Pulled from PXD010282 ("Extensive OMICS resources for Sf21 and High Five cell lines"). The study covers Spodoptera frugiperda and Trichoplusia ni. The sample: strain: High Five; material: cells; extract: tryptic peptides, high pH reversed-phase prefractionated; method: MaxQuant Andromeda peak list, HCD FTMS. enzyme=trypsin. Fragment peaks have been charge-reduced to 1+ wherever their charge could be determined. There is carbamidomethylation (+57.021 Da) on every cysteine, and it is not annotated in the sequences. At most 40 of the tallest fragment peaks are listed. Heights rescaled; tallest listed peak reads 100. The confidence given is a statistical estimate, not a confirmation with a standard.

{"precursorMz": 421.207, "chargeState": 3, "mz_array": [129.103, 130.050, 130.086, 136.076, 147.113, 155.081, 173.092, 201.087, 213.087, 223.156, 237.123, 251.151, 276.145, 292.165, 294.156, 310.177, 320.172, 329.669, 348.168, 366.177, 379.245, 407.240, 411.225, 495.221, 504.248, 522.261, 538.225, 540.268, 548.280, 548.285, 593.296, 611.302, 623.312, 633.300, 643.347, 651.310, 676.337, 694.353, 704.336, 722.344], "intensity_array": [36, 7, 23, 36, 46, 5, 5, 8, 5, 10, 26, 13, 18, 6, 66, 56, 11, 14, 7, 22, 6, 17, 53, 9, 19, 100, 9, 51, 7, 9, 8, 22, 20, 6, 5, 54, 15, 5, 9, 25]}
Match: GVHIDEAETYK
P(correct): 0.99
Mods: none
Chemical formula: C55H84N14O20
Theoretical neutral mass: 1260.5986 Da
Share of listed intensity explained: 73%
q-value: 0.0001
From protein: Protein unc-45 homolog B (LOC113496325, A0A7E5VSH6)
Species: Trichoplusia ni
Precursor neutral mass: 1260.599 Da
Stretches of unproven order: G1-H3, D5-E6
Peak annotations: 147.113 [y1]; 310.177 [y2]; 411.225 [y3]; 540.268 [y4]; 611.302 [y5]; 294.156 [b3]; 407.240 [b4]; 651.310 [b6]; 722.344 [b7]; 130.086 [y1-NH3]; 292.165 [y2-H2O]; 593.296 [y5-H2O]; 276.145 [b3-H2O]; 633.300 [b6-H2O]; 704.336 [b7-H2O]; 129.103 [a2]; 379.245 [a4]; 623.312 [a6]; 694.353 [a7]; 173.092 [int(EA-CO)]; 201.087 [int(EA)]; 223.156 [int(HI-CO)]; 251.151 [int(HI)]; 366.177 [int(HID)]; 495.221 [int(HIDE)]; 136.076 [imm(Y)]